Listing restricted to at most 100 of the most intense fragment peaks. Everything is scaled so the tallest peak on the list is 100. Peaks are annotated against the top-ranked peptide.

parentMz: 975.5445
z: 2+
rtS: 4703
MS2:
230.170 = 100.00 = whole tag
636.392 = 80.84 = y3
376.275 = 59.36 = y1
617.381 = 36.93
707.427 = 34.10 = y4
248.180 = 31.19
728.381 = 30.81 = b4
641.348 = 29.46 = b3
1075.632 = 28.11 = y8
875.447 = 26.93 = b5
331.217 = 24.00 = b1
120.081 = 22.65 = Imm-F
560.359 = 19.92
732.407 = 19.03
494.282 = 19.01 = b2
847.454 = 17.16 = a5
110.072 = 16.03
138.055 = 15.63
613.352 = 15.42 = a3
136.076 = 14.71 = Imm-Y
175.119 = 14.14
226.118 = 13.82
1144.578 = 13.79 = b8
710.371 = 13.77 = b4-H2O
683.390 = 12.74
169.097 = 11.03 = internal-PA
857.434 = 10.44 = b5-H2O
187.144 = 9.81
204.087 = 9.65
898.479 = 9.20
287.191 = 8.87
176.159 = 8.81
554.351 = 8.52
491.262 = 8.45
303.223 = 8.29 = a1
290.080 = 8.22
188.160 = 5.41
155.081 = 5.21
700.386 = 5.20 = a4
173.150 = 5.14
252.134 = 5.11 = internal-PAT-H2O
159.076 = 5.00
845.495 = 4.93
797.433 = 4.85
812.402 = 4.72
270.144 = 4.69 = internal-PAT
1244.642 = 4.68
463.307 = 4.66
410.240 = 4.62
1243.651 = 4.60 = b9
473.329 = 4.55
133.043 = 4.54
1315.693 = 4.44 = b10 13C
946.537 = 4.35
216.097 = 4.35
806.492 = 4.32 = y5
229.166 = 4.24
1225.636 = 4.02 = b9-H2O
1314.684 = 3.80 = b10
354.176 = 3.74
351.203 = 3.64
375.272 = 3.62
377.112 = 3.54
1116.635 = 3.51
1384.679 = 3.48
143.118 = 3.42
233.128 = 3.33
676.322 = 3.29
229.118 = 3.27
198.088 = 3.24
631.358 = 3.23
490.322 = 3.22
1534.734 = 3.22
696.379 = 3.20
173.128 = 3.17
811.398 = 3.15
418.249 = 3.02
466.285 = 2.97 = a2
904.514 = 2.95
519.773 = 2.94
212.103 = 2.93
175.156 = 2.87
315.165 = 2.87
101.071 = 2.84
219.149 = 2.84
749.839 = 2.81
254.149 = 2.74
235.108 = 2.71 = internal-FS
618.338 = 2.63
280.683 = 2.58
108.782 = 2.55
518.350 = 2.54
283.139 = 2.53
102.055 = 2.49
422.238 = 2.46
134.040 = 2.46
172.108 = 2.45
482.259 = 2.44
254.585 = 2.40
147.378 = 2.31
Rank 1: (+229.16)-TYFSFPATVAPYK(+229.16)
Estimated confidence: 0.99
Modified residues: a TMT 6/10/11-plex tag on the N-terminus and a TMT 6/10/11-plex tag on K13
Theoretical neutral mass: 1949.0704 Da
Matched intensity: 58%
Source protein: Glycine--tRNA ligase (GARS1, A0A669F843)
Location: 651-663
Residues the ladder does not order: P6-T8, P11-Y12

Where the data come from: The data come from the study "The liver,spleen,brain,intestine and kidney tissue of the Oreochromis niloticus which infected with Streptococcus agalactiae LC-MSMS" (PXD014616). Source species: Oreochromis niloticus niloticus. Sample details: fraction: 10. The protease used was trypsin. Fragmentation was carried out by HCD, with Q Exactive as the instrument.